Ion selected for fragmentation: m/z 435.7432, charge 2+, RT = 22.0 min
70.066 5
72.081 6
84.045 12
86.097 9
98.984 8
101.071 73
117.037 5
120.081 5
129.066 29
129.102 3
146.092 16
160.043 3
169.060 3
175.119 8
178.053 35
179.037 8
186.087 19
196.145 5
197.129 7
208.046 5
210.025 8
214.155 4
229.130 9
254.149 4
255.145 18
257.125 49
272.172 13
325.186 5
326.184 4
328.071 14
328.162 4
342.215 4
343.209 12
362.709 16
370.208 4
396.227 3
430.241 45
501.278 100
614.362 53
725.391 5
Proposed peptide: AGQIASAPR 99%
Modifications: none
Chemical formula: C36H63N13O12
Mass error: -0.1 ppm
Matched intensity: 76%
Bonds covered: 7 of 8
Measured neutral mass: 869.472 Da
Identified fragments: y5 = 501.278 | a2 = 101.071 | y6 = 614.362 | b3 = 257.125 | y4 = 430.241 | b2 = 129.066 | internal-GQ = 186.087 | y2-NH3 = 255.145 | y7-H2O++ = 362.709 | y2 = 272.172 | Q-NH3 immonium = 84.045 | y3 = 343.209 | L/I immonium = 86.097 | a3 = 229.130 | y1 = 175.119 | P immonium = 70.066 | y7-NH3 = 725.391 | y3-NH3 = 326.184 | b4 = 370.208 | a4 = 342.215

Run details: Sample details: organism: bacterioplankton community (unclassified bacteria); material: seawater, 0.2-3 µm filter fraction (free-living bacteria); setting: coastal North Sea, 1 m depth, spring phytoplankton bloom; time: sampling day 7; time of day: 9 pm (late); fraction: gel slice 20. Proteins were cut into peptides with trypsin. The instrument in this experiment was Q Exactive; ions were fragmented by HCD.